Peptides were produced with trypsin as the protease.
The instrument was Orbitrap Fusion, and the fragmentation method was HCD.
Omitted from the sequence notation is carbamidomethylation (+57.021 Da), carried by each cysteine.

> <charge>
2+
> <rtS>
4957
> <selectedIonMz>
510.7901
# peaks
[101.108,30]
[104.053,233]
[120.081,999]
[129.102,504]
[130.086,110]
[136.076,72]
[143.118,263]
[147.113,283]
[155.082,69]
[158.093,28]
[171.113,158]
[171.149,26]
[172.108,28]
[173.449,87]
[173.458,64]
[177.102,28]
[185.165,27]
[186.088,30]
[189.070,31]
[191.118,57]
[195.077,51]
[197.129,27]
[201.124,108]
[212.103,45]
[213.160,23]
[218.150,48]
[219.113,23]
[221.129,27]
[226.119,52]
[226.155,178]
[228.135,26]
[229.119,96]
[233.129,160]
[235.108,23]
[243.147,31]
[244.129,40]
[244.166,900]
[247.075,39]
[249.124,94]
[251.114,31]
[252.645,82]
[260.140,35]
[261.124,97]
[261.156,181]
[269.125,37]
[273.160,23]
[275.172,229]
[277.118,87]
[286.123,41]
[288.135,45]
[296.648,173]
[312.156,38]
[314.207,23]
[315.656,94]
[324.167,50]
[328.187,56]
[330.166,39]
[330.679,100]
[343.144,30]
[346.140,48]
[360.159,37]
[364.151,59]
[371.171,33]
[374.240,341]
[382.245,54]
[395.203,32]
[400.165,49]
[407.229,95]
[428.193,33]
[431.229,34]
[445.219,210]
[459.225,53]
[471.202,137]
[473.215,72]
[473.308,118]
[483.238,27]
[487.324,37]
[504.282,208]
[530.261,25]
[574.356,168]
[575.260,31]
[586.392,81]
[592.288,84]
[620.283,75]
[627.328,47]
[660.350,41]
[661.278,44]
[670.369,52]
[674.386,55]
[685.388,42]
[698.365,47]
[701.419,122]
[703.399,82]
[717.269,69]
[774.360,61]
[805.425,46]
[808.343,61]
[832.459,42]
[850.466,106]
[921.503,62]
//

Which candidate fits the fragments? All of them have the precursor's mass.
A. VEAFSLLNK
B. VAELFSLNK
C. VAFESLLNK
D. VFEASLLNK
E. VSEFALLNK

Answer: C
The b and y ion matches total 8 for A, 6 for B, 10 for C, 7 for D and 6 for E.

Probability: 99%
Fragment assignments: y1 at 147.113 | y2 at 261.156 | y3 at 374.240 | y4 at 487.324 | y4^2 at 244.166 | y5 at 574.356 | y6 at 703.399 | y7 at 850.466 | y8 at 921.503 | b2 at 171.113 | y1-H2O at 129.102 | y1-NH3 at 130.086 | y2-H2O at 243.147 | y2-NH3 at 244.129 | y6-H2O at 685.388 | y7-H2O at 832.459 | a2 at 143.118 | int ESL-H2O at 312.156 | int SLL at 314.207 | int ESL at 330.166 | int FES-H2O at 346.140 | int FES at 364.151 | immonium K at 101.108 | immonium F at 120.081